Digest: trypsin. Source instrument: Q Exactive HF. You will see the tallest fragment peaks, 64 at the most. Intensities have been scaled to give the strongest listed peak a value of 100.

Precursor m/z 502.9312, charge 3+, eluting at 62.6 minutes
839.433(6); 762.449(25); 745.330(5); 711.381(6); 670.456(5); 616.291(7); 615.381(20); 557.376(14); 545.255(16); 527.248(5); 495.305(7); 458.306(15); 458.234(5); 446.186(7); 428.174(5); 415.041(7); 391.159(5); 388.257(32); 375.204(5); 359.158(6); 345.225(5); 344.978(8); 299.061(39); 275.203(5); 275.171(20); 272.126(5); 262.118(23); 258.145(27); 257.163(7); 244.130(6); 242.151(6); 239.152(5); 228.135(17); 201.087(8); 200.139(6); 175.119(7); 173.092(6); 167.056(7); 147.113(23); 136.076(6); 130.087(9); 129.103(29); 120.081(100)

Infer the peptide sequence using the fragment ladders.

Taking the precursor at m/z 502.9312 with its charge of 3+, we get a neutral mass of 1505.772 Da.

Beginning at water plus a proton (19.018), read the y ions from the C-terminus:
y1 147.113: +128.095 = K
y2 275.171: +128.058 = Q
y3 388.257: +113.086 = L/I
y5 615.381: +227.124 = a gap (could be A + R, or L/I + N, or Q + V, in either order)
y6 762.449: +147.068 = F
From the final y ion to the whole peptide (MH+): 744.33 = a gap, not read here

b series, N-terminal end first, starting from the mass of a proton (1.007):
b2 244.130: +243.123 = a gap (could be D + K, or R + S, in either order)
b3 359.158: +115.028 = D
b4 446.186: +87.028 = S
b5 545.255: +99.069 = V
b6 616.291: +71.036 = A
b7 745.330: +129.039 = E

The steps fix [243.123 Da]DSVAEF[227.124 Da]LQK, where a mass stands for residues that they leave open. L stands for leucine or isoleucine, which have the same mass.

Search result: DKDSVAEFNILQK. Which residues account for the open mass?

The gap of 243.123 is DK, calculated 243.122.
The gap of 227.124 is NI, calculated 227.127.
Total: 1505.773 Da calculated, 1505.772 Da from the precursor.

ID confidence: 99%
Explained peaks: 147.11 (y1) | 275.17 (y2) | 388.26 (y3) | 615.38 (y5) | 762.45 (y6) | 244.13 (b2) | 359.16 (b3) | 446.19 (b4) | 545.26 (b5) | 616.29 (b6) | 745.33 (b7) | 129.10 (y1-H2O) | 130.09 (y1-NH3) | 257.16 (y2-H2O) | 258.15 (y2-NH3) | 428.17 (b4-H2O) | 527.25 (b5-H2O) | 173.09 (AE-CO internal) | 200.14 (NI-CO internal) | 201.09 (AE internal) | 228.14 (NI internal) | 242.15 (LQ internal) | 262.12 (FN internal) | 375.20 (FNI internal) | 391.16 (EFN internal) | 120.08 (Imm-F)
Apparently also in the isolation window: RLPQTDQLVLLGR [z=3] - 175.12 (y1) | 345.23 (y3) | 458.31 (y4) | 495.31 (b4) | 557.38 (y5) | 670.46 (y6) | 711.38 (b6) | 839.43 (b7)